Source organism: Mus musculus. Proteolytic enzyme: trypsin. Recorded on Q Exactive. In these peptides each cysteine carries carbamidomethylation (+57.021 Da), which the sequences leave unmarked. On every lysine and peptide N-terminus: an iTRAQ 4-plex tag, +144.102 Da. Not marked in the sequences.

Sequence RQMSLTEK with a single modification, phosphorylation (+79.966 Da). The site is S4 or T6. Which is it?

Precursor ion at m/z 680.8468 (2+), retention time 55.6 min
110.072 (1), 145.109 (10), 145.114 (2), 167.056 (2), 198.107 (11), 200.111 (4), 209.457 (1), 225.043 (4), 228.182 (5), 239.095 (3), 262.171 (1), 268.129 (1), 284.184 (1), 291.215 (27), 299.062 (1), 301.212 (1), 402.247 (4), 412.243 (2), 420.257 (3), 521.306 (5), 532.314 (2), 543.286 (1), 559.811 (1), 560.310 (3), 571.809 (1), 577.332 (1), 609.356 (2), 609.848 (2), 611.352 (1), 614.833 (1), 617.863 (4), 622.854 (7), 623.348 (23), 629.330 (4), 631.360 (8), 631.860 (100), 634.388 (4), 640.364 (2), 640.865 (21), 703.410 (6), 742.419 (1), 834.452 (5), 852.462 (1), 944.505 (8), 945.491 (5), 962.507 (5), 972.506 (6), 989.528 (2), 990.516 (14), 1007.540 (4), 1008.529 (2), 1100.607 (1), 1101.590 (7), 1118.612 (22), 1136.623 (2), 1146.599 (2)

Localization to S4 is in line with y3 at 521.306 and y4 at 634.388; localization to T6 is not. site: S4 | peptide: RQMS[+79.9663]LTEK.

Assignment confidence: secure
Peaks accounted for: y1 291.215, y2 420.257, y3 521.306, y4 634.388, b1 301.212, b3 560.310, y2-H2O 402.247, y5-H3PO4 703.410, y6-H3PO4 834.452, y7-H3PO4 962.507, b2-NH3 412.243, b3-NH3 543.286, b4-H3PO4 629.330, b5-H3PO4 742.419, b7-H3PO4 972.506, a3 532.314, parent-H3PO4^2 631.860, cleaved tag 145.109